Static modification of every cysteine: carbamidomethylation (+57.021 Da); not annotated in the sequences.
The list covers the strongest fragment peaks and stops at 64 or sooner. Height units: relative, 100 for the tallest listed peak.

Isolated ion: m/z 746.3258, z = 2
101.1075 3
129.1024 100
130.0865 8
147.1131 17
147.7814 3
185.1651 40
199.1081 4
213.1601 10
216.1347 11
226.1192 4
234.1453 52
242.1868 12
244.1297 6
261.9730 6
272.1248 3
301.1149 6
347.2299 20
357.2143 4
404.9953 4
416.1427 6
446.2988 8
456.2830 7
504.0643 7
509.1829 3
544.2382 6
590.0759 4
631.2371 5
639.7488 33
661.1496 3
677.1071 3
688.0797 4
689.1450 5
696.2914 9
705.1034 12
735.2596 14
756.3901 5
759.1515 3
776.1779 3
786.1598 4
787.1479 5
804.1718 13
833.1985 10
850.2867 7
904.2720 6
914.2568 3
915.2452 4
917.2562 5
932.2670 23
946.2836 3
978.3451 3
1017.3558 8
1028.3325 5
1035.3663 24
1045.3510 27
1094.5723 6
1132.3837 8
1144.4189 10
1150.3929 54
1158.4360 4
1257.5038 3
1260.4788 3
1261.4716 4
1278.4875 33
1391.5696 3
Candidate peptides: no reliable match

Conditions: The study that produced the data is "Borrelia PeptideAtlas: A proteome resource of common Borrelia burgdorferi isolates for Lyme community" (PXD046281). Sample from Borreliella burgdorferi. The sample: run type: fraction series; strain: B31-5A4; extract: total proteome, high pH reversed-phase fractionation; fraction: fraction 13.